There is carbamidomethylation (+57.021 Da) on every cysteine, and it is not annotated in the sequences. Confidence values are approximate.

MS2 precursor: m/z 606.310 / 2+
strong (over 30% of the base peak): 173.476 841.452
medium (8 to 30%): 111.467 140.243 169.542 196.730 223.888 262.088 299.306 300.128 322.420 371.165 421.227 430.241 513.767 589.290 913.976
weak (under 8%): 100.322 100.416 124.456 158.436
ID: ANNAPGEKPASR 0.90
Modified residues: none
Elemental formula: C49H82N18O18
Theoretical neutral mass: 1210.6054 Da
Intensity explained: 49%
Cleavages seen: 4 of 11
Source protein: Ataxin-2 (ath1, B6K0C3)
Protein positions: 84-95
Species: Schizosaccharomyces japonicus
Fragment matches:
- 841.452: y8
- 430.241: y4
- 513.767: y10++
- 371.165: b4
- 421.227: y8++
- 300.128: b3

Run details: Organism of origin: Schizosaccharomyces japonicus. Experimental condition: material: vegetative cells; genotype: Pab2-TurboID fusion; treatment: bait: Pab2-TurboID proximity labeling; extract: streptavidin enrichment of biotinylated proteins. Protease for the digest: trypsin. How were the spectra acquired? On Orbitrap Fusion, using HCD.